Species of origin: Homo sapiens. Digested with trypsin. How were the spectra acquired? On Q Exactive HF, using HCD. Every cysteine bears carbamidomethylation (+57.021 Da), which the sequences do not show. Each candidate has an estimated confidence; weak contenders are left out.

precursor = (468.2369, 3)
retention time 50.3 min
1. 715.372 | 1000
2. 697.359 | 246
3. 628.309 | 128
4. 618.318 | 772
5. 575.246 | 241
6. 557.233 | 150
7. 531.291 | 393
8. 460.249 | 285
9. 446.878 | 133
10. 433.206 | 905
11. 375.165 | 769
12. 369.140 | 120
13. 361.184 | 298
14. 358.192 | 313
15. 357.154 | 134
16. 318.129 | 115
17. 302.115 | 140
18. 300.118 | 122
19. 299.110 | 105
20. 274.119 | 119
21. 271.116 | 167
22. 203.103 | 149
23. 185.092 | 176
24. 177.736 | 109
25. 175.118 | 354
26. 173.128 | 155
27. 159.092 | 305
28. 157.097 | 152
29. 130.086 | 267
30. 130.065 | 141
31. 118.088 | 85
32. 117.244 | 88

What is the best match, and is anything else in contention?
TTDWALPSAVGER (secure)

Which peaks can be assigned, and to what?
175.118 [y1 +R]; 361.184 [y3 +GE]; 460.249 [y4 +V]; 531.291 [y5 +A]; 618.318 [y6 +S]; 715.372 [y7 +P]; 358.192 [y7 2+]; 203.103 [b2 +TT]; 318.129 [b3 +D]; 575.246 [b5 +WA]; 697.359 [y7-H2O]; 185.092 [b2-H2O]; 300.118 [b3-H2O]; 557.233 [b5-H2O]; 157.097 [internal VG]; 274.119 [internal DW-CO]; 302.115 [internal DW]; 159.092 [imm. W]

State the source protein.
Cartilage intermediate layer protein 2 (CILP2, Q8IUL8), residues 100 to 112.

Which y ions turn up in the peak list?
y1, y3, y4, y5, y6 and y7.

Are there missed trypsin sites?
None present.

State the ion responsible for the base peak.
m/z 715.372 is due to y7, that is, the last 7 residues (PSAVGER), charge 1+.